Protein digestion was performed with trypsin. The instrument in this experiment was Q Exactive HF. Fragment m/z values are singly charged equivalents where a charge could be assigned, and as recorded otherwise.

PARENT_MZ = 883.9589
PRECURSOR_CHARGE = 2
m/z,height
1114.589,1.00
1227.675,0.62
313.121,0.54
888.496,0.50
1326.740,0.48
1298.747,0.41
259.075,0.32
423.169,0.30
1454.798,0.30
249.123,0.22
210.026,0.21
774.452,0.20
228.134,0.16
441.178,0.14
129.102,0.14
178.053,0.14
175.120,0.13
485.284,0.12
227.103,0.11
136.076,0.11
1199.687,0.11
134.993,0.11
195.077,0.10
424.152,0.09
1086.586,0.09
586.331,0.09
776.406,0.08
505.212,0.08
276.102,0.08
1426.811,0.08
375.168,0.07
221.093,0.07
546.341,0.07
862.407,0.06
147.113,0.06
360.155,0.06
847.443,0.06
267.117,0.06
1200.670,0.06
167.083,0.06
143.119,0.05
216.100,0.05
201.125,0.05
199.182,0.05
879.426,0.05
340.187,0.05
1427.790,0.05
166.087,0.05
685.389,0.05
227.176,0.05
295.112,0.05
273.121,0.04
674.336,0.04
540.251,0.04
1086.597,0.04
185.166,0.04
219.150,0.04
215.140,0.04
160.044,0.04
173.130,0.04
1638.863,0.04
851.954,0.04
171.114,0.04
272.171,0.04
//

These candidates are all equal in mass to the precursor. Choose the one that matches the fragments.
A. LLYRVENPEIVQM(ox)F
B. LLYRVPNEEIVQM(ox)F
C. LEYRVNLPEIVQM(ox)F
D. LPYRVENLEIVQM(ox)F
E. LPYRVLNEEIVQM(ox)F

Answer: A
The matched b and y ions number 13 for A, 10 for B, 10 for C, 8 for D and 8 for E.

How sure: near certain
Fragment ions:
y1	166.09
y2	313.12
y3	441.18
y4	540.25
y7	879.43
b2	227.18
b4	546.34
b6	774.45
b7	888.50
b9	1114.59
b10	1227.68
b11	1326.74
b12	1454.80
y2-64	249.12
y2-18	295.11
y3-18	423.17
y3-17	424.15
y7-17	862.41
a2	199.18
a9	1086.60
a10	1199.69
a11	1298.75
a12	1426.81
int PE	227.10
int VQ	228.13
int QM(ox)	276.10
int PEI	340.19
int VQM(ox)	375.17
Imm-Y	136.08